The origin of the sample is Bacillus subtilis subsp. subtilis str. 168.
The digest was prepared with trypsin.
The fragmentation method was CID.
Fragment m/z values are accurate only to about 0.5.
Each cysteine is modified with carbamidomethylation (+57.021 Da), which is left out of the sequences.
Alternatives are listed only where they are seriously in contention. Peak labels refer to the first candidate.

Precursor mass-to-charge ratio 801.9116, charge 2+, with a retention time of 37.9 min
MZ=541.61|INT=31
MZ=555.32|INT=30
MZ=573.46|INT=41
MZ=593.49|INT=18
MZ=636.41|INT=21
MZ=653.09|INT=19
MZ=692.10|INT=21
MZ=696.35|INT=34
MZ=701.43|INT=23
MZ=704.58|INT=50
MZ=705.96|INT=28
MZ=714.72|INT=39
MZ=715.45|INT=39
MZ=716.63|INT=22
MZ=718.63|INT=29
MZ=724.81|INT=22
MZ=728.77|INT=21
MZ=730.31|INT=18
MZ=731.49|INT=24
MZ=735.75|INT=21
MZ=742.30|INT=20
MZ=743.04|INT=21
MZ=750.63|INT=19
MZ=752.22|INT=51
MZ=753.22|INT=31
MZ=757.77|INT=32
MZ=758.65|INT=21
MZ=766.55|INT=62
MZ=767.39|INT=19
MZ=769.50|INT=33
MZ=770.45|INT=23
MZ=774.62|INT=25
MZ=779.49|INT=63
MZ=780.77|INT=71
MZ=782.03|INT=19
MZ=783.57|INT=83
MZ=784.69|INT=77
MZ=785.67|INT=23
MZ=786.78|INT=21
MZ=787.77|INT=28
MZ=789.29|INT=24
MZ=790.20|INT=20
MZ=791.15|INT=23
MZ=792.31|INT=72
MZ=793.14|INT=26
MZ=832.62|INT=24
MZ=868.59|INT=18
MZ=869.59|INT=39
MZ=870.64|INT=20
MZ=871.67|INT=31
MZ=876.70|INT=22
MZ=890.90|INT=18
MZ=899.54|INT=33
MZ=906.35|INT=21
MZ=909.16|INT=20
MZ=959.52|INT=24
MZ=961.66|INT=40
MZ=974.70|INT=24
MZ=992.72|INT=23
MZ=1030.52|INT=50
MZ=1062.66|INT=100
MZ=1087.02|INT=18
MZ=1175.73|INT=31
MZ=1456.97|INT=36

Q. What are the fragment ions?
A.
573.46 → y5
704.58 → y6 +M
832.62 → y7 +Q
961.66 → y8 +E
1062.66 → y9 +T
1175.73 → y10 +I
653.09 → y11++ +E
766.55 → y13++ +IN
541.61 → b5
899.54 → b8 +TEQ
1030.52 → b9 +M
1456.97 → b13

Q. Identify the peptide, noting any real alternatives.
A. AINEITEQMNQLAK
Match confidence: firm

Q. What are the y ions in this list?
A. y5, y6, y7, y8, y9, y10, y11 and y13.

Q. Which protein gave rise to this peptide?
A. Uncharacterized protein YpbS (ypbS, P54160), residues 50 to 63.

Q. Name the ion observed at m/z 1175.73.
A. The ion observed at m/z 1175.73 is y10. It represents the last 10 residues (ITEQMNQLAK), charge 1+.